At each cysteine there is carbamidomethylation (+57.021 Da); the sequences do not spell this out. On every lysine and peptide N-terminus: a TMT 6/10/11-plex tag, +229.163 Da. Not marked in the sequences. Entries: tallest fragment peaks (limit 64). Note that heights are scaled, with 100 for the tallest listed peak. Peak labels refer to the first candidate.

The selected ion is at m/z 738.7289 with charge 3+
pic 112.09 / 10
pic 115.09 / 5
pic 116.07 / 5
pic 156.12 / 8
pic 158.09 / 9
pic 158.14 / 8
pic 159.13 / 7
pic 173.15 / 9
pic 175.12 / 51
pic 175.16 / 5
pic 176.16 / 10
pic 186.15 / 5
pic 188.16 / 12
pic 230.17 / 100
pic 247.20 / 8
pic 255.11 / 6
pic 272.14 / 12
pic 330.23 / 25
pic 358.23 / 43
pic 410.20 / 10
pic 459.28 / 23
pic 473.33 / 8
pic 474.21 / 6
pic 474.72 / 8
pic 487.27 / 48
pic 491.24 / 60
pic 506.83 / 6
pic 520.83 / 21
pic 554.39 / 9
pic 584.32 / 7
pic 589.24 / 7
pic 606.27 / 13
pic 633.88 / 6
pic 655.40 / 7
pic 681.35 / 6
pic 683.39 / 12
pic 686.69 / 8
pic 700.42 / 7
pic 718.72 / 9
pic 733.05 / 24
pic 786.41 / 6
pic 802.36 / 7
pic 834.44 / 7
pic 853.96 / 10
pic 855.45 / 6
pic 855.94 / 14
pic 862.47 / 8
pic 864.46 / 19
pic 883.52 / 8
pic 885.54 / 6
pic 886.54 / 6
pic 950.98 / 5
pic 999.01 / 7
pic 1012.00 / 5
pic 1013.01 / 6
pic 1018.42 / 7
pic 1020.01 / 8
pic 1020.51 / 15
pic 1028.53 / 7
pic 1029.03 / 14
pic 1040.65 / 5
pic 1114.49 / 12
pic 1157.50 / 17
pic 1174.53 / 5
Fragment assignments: 175.12 = y1, 491.24 = y4, 606.27 = y5, 410.20 = y7(2+), 474.72 = y8(2+), 1174.53 = y10, 864.46 = y13(2+), 358.23 = b1, 487.27 = b2, 584.32 = b3, 683.39 = b4, 1040.65 = b5, 520.83 = b5(2+), 633.88 = b7(2+), 862.47 = b11(2+), 158.09 = y1-NH3, 272.14 = y2-NH3, 474.21 = y4-NH3, 589.24 = y5-NH3, 802.36 = y7-NH3, 1157.50 = y10-NH3, 855.45 = y13-H2O(2+), 855.94 = y13-NH3(2+), 853.96 = b11-NH3(2+), 330.23 = a1, 459.28 = a2, 655.40 = a4, 733.05 = precursor-NH3(3+), 554.39 = int. PVK, 112.09 = R-NH3 immonium, 230.17 = whole tag
Sequence: QEPVKPEEGRDMANR, probability 99%
Formula: C87[13C]8H158N26[15N]2O30S
Calculated mass: 2213.1628 Da
Explained intensity: 71%
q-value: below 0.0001
Protein match: Transforming protein RhoA (RHOA, P61586)
Location: 136-150
Species: Homo sapiens
Residues the ladder does not order: P6-E7, G9-R10, M12-N14

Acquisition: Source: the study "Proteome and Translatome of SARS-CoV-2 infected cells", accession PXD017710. Sample species: Homo sapiens. The sample: run type: fraction series; material: cells; fraction: 2. The digestion used trypsin. MS/MS on Q Exactive HF, fragmentation by HCD.